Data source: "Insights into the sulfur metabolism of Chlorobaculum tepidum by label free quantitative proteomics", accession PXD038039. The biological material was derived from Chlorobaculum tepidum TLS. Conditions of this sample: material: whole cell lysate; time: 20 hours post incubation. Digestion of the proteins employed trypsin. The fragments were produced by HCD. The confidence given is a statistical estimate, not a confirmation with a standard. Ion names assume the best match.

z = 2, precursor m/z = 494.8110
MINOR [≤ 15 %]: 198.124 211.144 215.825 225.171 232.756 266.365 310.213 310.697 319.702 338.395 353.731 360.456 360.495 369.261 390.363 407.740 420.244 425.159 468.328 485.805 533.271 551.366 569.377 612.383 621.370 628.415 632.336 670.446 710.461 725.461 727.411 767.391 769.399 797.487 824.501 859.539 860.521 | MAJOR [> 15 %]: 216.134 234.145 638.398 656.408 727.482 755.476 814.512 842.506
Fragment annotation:
* 234.145 = y2
* 420.244 = y4
* 369.261 = b3
* 468.328 = b4
* 569.377 = b5
* 656.408 = b6
* 755.476 = b7
* 842.506 = b8
* 216.134 = y2-H2O
* 551.366 = b5-H2O
* 638.398 = b6-H2O
* 319.702 = b6-H2O++
* 824.501 = b8-H2O
* 628.415 = a6
* 727.482 = a7
* 814.512 = a8
* 485.805 = p-H2O++
Putative IDs:
1) RIVVTSVSK (0.99)
Molecular formula: C43H81N13O13; Calculated mass: 987.6077 Da; Error: -0.2 ppm; Explained intensity: 76%; Bond coverage: 6 of 8; Order not fixed by the main ion series: R1-V3